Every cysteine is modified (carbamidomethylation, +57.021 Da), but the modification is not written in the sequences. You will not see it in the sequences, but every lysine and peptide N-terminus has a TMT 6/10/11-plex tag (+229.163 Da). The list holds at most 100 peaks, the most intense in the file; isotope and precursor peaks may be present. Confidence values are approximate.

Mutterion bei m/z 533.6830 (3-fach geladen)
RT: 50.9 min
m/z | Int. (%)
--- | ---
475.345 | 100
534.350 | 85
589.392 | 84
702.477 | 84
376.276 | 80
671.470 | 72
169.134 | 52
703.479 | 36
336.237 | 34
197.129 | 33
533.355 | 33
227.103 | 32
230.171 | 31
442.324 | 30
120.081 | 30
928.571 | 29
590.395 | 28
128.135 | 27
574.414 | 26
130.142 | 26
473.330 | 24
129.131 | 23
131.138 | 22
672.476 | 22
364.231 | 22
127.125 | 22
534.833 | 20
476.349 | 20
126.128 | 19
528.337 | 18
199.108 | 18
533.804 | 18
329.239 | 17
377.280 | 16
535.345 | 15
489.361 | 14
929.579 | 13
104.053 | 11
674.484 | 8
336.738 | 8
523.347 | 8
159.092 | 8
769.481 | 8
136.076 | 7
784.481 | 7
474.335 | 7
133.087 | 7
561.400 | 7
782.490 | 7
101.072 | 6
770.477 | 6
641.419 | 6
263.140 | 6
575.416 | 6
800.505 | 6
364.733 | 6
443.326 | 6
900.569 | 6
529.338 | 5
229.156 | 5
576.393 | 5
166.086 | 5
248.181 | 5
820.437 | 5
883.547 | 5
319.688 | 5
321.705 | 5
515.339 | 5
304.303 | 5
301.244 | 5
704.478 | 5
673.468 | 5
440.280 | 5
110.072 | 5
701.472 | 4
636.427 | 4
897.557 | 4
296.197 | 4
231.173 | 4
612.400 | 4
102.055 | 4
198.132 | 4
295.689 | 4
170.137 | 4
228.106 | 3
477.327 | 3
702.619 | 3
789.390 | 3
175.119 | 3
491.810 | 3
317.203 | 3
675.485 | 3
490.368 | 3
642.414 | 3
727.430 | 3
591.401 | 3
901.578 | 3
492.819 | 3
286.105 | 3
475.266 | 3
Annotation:
475.345,y2+
589.392,b3+
702.477,b4+
376.276,y1+
671.470,y4+
169.134,internal PV-CO
703.479,b4+ isotope
336.237,y4++
197.129,internal PV
227.103,internal PE
230.171,intact tag
442.324,b2+
120.081,immonium F
928.571,b6+
590.395,b3+ isotope
128.135,reporter ion
574.414,y3+
130.142,reporter ion
129.131,reporter ion
131.138,reporter ion
672.476,y4+ isotope
127.125,reporter ion
476.349,y2+ isotope
126.128,reporter ion
199.108,internal PE-CO
329.239,b1+
377.280,y1+ isotope
929.579,b6+ isotope
674.484,a4+
336.738,y4++ isotope
561.400,a3+
575.416,y3+ isotope
800.505,y5+
443.326,b2+ isotope
301.244,a1+
704.478,b4+ 2nd isotope
440.280,y6-H2O++
897.557,y6+
296.197,internal PVV
231.173,intact tag isotope
102.055,immonium E
198.132,internal PV isotope
170.137,internal PV-CO isotope
228.106,internal PE isotope
675.485,a4+ isotope
591.401,b3+ 2nd isotope
Candidate peptides:
1) VLFLPEPVVK [very high]
Modified residues: only the fixed ones
Chemical formula: C73[13C]8H133N13[15N]2O17
Theoretical neutral mass: 1598.0213 Da
Error: +3.7 ppm
Protein match: Sidekick cell adhesion molecule 1 (Sdk1, A0A8I6A427)
Location: 1850-1859
Order not shown by the fragments: none

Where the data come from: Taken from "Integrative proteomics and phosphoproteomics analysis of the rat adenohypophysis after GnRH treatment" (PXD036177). Species: Rattus norvegicus. Experimental condition: material: adenohypophysis; multiplexed conditions: negative control and GnRH (gonadorelin) treated. enzyme=trypsin. MS instrument: Q Exactive HF | fragmentation: HCD.